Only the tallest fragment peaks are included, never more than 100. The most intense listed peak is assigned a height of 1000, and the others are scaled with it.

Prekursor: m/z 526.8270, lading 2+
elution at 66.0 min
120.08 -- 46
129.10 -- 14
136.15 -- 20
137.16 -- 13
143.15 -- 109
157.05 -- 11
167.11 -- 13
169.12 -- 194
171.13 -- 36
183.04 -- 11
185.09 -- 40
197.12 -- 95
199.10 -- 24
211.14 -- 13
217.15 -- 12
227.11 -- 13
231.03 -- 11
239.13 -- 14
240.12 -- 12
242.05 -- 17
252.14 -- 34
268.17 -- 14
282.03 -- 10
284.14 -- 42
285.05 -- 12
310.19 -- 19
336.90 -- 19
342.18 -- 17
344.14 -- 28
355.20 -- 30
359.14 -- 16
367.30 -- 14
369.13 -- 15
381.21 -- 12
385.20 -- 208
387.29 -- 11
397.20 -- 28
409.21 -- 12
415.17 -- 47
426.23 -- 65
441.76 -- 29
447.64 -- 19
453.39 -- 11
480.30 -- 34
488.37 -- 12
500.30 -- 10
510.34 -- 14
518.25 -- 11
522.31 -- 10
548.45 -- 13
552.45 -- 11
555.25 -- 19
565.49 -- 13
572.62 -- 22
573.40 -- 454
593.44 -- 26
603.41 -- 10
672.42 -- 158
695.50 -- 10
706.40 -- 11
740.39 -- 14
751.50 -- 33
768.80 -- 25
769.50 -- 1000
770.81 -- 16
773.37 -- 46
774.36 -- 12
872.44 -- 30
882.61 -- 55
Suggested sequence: GLIPVFALGR(+10) [99%]
Modifications: a heavy SILAC label on R10
Molecular formula: C44[13C]6H83N9[15N]4O11
Intensity explained: 72%
Backbone bonds with an ion: 7 of 9
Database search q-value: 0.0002
Taxon: Homo sapiens
Ion assignments: 769.50: y7, 573.40: y5, 385.20: y7 2+, 169.12: y3-H2O 2+, 672.42: y6, 143.15: a2, 426.23: y4, 882.61: y8, 120.08: F immonium, 284.14: b3, 185.09: y1, 171.13: b2, 480.30: b5, 751.50: y7-H2O, 355.20: y3, 441.76: y8 2+

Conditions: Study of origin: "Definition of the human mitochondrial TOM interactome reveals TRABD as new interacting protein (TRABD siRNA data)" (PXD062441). Sampled organism(s): Homo sapiens. The sample: strain: HEK293 Flp-In T-REx; material: whole cell lysate; medium: SILAC DMEM high glucose with 10% dialyzed FBS; time: 72 h after siRNA transfection; silac mix: TRABD siRNA versus non-targeting siRNA. The proteins were cleaved with trypsin. The instrument in this experiment was Orbitrap Ascend; ions were fragmented by HCD. Fragment masses are of low resolution, good to about 0.5 m/z.